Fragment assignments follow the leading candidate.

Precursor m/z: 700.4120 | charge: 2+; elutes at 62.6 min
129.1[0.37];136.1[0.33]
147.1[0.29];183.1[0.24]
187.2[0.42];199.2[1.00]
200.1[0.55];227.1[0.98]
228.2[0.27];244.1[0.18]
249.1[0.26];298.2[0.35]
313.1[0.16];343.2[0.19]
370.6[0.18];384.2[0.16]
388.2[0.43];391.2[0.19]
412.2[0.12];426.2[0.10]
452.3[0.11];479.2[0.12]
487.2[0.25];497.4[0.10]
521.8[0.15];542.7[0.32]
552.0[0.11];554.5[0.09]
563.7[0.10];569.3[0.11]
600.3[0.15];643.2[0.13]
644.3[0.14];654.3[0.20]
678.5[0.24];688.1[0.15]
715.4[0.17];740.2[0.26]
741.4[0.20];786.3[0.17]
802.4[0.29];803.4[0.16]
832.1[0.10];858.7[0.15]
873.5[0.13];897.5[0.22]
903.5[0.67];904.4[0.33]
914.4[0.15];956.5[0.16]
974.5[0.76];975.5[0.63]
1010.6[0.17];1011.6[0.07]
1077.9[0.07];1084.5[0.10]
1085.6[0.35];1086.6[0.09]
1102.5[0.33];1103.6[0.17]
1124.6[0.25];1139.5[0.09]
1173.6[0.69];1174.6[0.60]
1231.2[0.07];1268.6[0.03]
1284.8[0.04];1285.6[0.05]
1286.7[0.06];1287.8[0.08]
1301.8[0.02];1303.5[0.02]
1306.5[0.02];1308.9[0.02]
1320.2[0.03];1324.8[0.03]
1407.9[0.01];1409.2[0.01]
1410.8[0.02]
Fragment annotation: 147.1: y1 +K, 388.2: y4 +GAI, 487.2: y5 +V, 600.3: y6 +L, 715.4: y7 +D, 802.4: y8 +S, 903.5: y9 +T, 452.3: y9^2+, 974.5: y10 +A, 1102.5: y11 +Q, 552.0: y11^2+, 1173.6: y12 +A, 1286.7: y13 +L, 644.3: y13^2+, 227.1: b2 +IL, 298.2: b3 +A, 426.2: b4 +Q, 129.1: y1-H2O, 313.1: y3-H2O, 956.5: y10-H2O, 1085.6: y11-NH3, 1268.6: y13-H2O, 479.2: b5-H2O, 199.2: a2, 803.4: y8 iso1, 904.4: y9 iso1, 1086.6: y11-NH3 iso1, 1103.6: y11 iso1, 1174.6: y12 iso1
Assignment: ILAQATSDLVGAIK
Assignment confidence: almost certain
Mods: none
Elemental formula: C62H110N16O20
Theoretical neutral mass: 1398.8082 Da
Precursor mass error: +0.9 ppm
Bonds covered: 11 of 13
Order not fixed by the main ion series: G11-I13

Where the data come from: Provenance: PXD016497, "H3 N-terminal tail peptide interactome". The sample analysed here came from Xenopus laevis. Recorded for this sample: material: egg extract; extract: biotinylated H3.3 N-terminal tail peptide pull-down, streptavidin beads. The proteins were cleaved with trypsin. Instrument used: Orbitrap Fusion. Fragmentation used: HCD. The fragment scans are low resolution (about ±0.5 m/z).